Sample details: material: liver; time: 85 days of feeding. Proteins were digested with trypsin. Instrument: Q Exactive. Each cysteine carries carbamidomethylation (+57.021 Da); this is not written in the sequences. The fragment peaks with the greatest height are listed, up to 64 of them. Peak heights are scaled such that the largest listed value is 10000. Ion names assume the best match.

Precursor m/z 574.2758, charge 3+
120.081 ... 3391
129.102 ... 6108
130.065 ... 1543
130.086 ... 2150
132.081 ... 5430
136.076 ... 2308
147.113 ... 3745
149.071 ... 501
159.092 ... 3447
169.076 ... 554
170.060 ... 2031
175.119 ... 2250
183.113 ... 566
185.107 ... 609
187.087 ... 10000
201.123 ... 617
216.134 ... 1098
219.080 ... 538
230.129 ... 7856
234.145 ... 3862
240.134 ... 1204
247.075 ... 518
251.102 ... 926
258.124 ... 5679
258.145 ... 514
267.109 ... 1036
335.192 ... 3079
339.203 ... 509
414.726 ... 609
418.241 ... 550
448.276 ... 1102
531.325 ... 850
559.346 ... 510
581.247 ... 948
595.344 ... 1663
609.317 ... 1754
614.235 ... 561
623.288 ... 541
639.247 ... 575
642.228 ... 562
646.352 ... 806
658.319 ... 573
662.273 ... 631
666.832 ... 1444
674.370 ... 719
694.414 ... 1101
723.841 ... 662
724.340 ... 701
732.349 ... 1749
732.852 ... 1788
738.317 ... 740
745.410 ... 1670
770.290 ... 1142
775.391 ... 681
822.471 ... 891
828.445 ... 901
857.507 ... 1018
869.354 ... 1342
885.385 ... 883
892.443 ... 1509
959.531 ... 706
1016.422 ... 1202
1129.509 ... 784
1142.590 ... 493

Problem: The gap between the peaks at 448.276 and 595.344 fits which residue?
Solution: For a gap of 147.068, the match is phenylalanine (F), with residue mass 147.068.

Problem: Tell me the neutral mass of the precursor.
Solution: Mass (neutral) 1719.806 Da, computed as (m/z − 1.00728) × 3.

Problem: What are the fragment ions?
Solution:
* 120.081 = Imm-F
* 129.102 = y1-H2O
* 130.086 = y1-NH3
* 147.113 = y1
* 216.134 = y2-H2O
* 219.080 = MD-CO internal
* 230.129 = a2
* 234.145 = y2
* 247.075 = MD internal
* 258.124 = b2
* 335.192 = y3
* 448.276 = y4
* 595.344 = y5
* 609.317 = y11++
* 658.319 = y12-NH3++
* 666.832 = y12++
* 694.414 = y6
* 723.841 = y13-NH3++
* 724.340 = y13-NH3++ iso1
* 732.349 = y13++
* 732.852 = y13++ iso1
* 822.471 = y7
* 959.531 = y8
* 1142.590 = y10-H2O

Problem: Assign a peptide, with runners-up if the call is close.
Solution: AWMDGSNHQVFLTSK, 99%

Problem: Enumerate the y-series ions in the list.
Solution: y1, y2, y3, y4, y5, y6, y7, y8, y11, y12 and y13.

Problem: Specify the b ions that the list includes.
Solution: b2.

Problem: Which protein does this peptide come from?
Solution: Low density lipoprotein receptor-related protein 1Ab (LOC127376798, A0A8C4EJQ8), residues 689 to 703.

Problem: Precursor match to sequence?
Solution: Calc. m/z 574.2752, error +1.0 ppm.